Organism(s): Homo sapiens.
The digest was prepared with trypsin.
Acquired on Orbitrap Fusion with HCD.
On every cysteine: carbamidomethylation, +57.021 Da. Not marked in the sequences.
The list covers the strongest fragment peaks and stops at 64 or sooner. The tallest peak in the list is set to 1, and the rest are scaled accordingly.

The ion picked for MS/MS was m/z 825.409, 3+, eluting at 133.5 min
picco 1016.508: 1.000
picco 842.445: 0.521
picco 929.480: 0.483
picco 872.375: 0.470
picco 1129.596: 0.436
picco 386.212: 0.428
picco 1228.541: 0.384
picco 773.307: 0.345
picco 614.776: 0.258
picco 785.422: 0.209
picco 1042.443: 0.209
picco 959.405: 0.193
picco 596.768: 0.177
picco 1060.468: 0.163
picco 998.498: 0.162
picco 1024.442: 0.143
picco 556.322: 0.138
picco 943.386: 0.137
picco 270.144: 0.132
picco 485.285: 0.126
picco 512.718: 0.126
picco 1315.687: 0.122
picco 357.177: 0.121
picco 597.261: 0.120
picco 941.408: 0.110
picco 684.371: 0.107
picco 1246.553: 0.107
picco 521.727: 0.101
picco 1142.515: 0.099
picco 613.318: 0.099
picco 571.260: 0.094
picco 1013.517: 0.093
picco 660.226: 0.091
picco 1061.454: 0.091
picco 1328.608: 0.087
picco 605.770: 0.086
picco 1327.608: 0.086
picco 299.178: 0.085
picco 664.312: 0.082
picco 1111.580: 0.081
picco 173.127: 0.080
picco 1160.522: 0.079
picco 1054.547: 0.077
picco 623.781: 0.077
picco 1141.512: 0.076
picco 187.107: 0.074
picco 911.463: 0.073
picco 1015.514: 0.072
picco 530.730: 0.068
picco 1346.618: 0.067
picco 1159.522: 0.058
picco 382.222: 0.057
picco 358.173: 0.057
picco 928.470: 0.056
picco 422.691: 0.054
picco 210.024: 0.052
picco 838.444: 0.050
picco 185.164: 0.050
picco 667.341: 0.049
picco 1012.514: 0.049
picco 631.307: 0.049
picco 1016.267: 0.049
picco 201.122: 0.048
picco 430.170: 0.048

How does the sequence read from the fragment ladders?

The 3+ precursor ion, m/z 825.409, has neutral mass 2473.205 Da.

y ions: C-terminus first, starting mass water plus a proton (19.018):
y? 299.178: +280.160 = a stretch that the mass alone does not identify
y? 386.212: +87.034 = S
y? 485.285: +99.073 = V
y? 556.322: +71.037 = A
y? 684.371: +128.049 = Q
y? 785.422: +101.051 = T
y? 842.445: +57.023 = G
y? 929.480: +87.035 = S
y? 1016.508: +87.028 = S
y? 1129.596: +113.088 = L/I
y? 1315.687: +186.091 = a gap that could be W, or S + V
Last y -> MH+ (whole peptide): 1158.53 = a stretch that the mass alone does not identify

From a start of one proton (1.007), the b ions read from the N-terminal end:
b? 430.170: +429.163 = a stretch that the mass alone does not identify
b? 660.226: +230.056 = maybe D + D
b? 773.307: +113.081 = L/I
b? 872.375: +99.068 = V
b? 959.405: +87.030 = S
b? 1060.468: +101.063 = T
b? 1159.522: +99.054 = V
b? 1246.553: +87.031 = S

The complement of y 1129.596 lies 99.07 from b 1246.553: V

Sequence with mass gaps: [429.163][230.056]LVSTVSVLSSGTQAVS[280.160]. L stands for leucine or isoleucine, which have the same mass.

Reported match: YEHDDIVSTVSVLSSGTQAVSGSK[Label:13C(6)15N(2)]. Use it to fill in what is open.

429.163 = YEH (calculated 429.165)
230.056 = DD (calculated 230.054)
280.160 = GSK[Label:13C(6)15N(2)] (calculated 280.163)
Whole peptide: calculated 2473.206 Da, measured 2473.205.

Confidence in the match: very strong
Peak identities:
TV-28 internal	173.127
VS internal	187.107
TV internal	201.122
y6-17^2	270.144
y3	299.178
GTQA internal	358.173
y4	386.212
b3	430.170
y5	485.285
b9-18^2	521.727
b9^2	530.730
y6	556.322
b10-18^2	571.260
b11-18^2	614.776
b11^2	623.781
b5	660.226
b12-18^2	664.312
y7-17	667.341
y7	684.371
b6	773.307
y8	785.422
y9	842.445
b7	872.375
y10-18	911.463
y10	929.480
b8-18	941.408
b8	959.405
y11-18	998.498
y11	1016.508
b9-18	1042.443
b9	1060.468
y12-18	1111.580
y12	1129.596
b10-18	1141.512
b10-18 M+1	1142.515
b10	1159.522
b10 M+1	1160.522
b11-18	1228.541
b11	1246.553
y14	1315.687
b12-18	1327.608
b12-18 M+1	1328.608